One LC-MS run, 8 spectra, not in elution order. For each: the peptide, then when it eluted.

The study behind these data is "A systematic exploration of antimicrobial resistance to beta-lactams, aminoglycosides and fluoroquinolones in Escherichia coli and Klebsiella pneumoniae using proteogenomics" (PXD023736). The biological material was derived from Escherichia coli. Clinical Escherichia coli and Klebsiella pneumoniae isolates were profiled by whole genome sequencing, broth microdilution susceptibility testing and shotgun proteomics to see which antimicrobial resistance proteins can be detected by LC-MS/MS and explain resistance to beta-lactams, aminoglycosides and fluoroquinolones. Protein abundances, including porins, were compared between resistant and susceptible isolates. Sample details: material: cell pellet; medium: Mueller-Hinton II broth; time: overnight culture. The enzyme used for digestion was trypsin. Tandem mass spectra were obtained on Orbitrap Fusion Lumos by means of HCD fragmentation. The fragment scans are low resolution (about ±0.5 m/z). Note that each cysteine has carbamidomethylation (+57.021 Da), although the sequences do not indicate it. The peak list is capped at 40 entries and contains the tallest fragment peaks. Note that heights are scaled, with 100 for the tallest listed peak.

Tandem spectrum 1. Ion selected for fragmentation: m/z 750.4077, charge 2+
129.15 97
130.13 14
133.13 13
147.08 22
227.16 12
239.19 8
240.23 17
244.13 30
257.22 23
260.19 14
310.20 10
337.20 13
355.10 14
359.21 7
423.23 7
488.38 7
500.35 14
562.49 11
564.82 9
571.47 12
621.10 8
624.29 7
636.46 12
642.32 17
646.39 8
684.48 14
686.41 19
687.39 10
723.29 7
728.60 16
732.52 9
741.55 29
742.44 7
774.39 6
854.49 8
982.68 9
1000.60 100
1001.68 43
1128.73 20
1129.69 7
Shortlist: {"DQKKPEQGTEVLK": "99%"}
Peak labels: y(1)-18 at 129.15 | y(1) at 147.08 | b(2)-17 at 227.16 | b(2) at 244.13 | y(2) at 260.19 | y(3) at 359.21 | y(4) at 488.38 | b(4) at 500.35 | y(10)^2 at 564.82 | b(10)^2 or y(5)-18 at 571.47 | b(11)^2 at 621.10 | y(6) at 646.39 | parent-18^2 at 741.55 | y(7) at 774.39 | b(7) at 854.49 | y(9) at 1000.60 | y(9) 13C at 1001.68 | y(10) at 1128.73 | y(10) 13C at 1129.69
Retention time: 5.5 min

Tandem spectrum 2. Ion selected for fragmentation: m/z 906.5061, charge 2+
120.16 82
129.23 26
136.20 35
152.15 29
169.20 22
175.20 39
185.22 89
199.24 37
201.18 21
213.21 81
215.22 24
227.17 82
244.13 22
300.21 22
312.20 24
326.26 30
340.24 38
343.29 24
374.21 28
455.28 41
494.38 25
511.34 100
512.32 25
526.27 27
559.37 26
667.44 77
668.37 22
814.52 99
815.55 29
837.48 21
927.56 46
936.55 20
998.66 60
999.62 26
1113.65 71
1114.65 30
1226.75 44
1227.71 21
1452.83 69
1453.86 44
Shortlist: {"VLFPEIDALFGVPAPAR": "99%"}
Peak labels: immonium F at 120.16 | y(1) at 175.20 | a(2) at 185.22 | b(2) at 213.21 | y(3)-17 at 326.26 | y(3) at 343.29 | y(5)-17 at 494.38 | y(5) at 511.34 | y(5) 13C at 512.32 | y(7) at 667.44 | y(7) 13C at 668.37 | y(8) or b(7) at 814.52 | y(9) at 927.56 | y(10) at 998.66 | y(10) 13C at 999.62 | y(11) at 1113.65 | y(11) 13C at 1114.65 | y(12) at 1226.75 | y(12) 13C at 1227.71 | y(14) at 1452.83 | y(14) 13C at 1453.86
Retention time: 80.0 min

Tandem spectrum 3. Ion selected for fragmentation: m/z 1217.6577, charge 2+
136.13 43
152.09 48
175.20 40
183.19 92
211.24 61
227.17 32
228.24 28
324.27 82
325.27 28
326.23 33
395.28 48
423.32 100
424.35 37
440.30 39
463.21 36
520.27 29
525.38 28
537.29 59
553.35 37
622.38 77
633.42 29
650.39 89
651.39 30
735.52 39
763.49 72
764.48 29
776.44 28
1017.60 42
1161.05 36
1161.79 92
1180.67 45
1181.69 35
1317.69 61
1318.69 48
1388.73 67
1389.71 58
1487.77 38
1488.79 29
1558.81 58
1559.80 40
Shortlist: {"LPPEVNLIAVAHYLQALECQR": "90%"}
Peak labels: immonium Y at 136.13 | y(1) at 175.20 | a(2) at 183.19 | b(2) at 211.24 | y(3) at 463.21 | a(6) at 622.38 | b(6)-17 at 633.42 | b(6) at 650.39 | b(6) 13C at 651.39 | a(7) or y(12)-18^2 at 735.52 | b(7) at 763.49 | b(7) 13C at 764.48 | y(6) at 776.44 | y(8) at 1017.60 | y(20)^2 at 1161.05 | y(9) at 1180.67 | y(9) 13C at 1181.69 | y(10) at 1317.69 | y(10) 13C at 1318.69 | y(11) at 1388.73 | y(11) 13C at 1389.71 | y(12) at 1487.77 | y(12) 13C at 1488.79 | y(13) at 1558.81 | y(13) 13C at 1559.80
Retention time: 78.5 min

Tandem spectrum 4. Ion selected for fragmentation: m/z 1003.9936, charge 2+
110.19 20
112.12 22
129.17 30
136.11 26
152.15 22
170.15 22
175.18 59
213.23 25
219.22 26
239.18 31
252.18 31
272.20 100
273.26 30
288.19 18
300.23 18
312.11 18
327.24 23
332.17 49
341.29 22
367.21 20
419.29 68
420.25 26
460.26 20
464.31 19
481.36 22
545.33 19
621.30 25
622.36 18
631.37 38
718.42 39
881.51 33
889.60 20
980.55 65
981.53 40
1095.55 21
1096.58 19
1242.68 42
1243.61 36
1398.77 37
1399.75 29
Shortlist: {"KTHNQGVFDVYSPDMLR": "99%"}
Peak labels: immonium H at 110.19 | immonium Y at 136.11 | y(1) at 175.18 | b(2)-17 at 213.23 | y(2) at 288.19 | b(3) at 367.21 | y(3) at 419.29 | y(3) 13C at 420.25 | b(4)-17 at 464.31 | b(4) at 481.36 | y(5) at 631.37 | y(6) at 718.42 | y(7) at 881.51 | y(15)^2 at 889.60 | y(8) at 980.55 | y(8) 13C at 981.53 | y(9) at 1095.55 | y(10) at 1242.68 | y(10) 13C at 1243.61 | y(12) at 1398.77 | y(12) 13C at 1399.75
Retention time: 34.8 min

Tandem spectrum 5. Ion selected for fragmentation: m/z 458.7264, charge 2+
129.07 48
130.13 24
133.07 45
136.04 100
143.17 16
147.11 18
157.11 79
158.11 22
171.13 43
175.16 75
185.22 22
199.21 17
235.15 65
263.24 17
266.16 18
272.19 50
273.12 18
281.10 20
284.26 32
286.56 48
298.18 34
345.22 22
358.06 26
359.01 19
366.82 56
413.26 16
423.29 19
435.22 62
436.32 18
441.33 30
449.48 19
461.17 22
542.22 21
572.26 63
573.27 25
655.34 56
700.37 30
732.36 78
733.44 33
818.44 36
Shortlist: {"ALCHYPR": "99%"}
Peak labels: immonium Y at 136.04 | a(2) or y(1)-18 at 157.11 | y(1) at 175.16 | b(2) at 185.22 | y(2) at 272.19 | b(3) at 345.22 | y(5)^2 at 366.82 | y(6)^2 at 423.29 | y(3) at 435.22 | y(3) 13C at 436.32 | y(4) at 572.26 | y(4) 13C at 573.27 | y(5) at 732.36 | y(5) 13C at 733.44
Retention time: 5.5 min

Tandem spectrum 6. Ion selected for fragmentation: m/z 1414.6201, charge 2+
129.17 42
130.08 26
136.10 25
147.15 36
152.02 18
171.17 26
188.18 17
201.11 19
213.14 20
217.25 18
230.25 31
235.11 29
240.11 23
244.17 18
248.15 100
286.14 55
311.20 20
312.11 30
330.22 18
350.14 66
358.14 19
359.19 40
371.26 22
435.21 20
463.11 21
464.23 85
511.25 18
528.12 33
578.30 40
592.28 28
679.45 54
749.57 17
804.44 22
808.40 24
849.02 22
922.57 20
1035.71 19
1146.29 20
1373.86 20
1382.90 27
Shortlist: {"SM(ox)DLEQECEQLREELNETNSETK": "99%"}
Peak labels: y(1)-18 at 129.17 | y(1) at 147.15 | b(2) at 235.11 | y(2) at 248.15 | b(3) at 350.14 | y(3)-18 at 359.19 | a(4) at 435.21 | b(4) at 463.11 | y(4) at 464.23 | y(5) at 578.30 | b(5) at 592.28 | y(6) at 679.45 | y(7) at 808.40 | y(8) at 922.57 | y(9) at 1035.71
Retention time: 44.4 min

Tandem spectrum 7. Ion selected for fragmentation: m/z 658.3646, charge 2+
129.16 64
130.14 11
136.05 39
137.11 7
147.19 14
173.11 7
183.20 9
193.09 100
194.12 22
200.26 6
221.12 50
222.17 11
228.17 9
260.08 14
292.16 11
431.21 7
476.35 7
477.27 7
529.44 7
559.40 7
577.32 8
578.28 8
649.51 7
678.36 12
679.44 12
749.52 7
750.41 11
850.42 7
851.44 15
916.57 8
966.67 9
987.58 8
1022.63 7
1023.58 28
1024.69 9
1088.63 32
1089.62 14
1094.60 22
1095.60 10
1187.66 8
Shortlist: {"KVTAEEVNNALK": "99%"}
Peak labels: y(1)-18 at 129.16 | y(1) at 147.19 | a(2) at 200.26 | b(2) at 228.17 | y(2) at 260.08 | b(5) at 529.44 | y(5) at 559.40 | parent-18^2 at 649.51 | y(8) at 916.57 | y(9) at 987.58 | y(10) at 1088.63 | y(10) 13C at 1089.62 | y(11) at 1187.66
Retention time: 13.2 min

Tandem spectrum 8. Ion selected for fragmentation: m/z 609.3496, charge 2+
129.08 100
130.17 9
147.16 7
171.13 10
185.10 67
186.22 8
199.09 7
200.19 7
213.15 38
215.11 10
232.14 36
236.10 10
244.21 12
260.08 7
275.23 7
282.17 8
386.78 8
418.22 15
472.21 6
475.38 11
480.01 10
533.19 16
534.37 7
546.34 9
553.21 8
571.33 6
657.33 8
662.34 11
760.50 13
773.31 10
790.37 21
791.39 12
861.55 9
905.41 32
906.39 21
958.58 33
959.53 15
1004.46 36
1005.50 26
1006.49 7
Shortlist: {"MKPTTIASLQK": "99%"}
Peak labels: y(1)-18 at 129.08 | y(1) at 147.16 | a(2) at 232.14 | b(2) at 260.08 | y(2) at 275.23 | b(9)^2 at 472.21 | y(4) at 475.38 | y(9)^2 at 480.01 | y(5) at 546.34 | y(7) at 760.50 | y(8) at 861.55 | y(9) at 958.58 | y(9) 13C at 959.53
Retention time: 13.5 min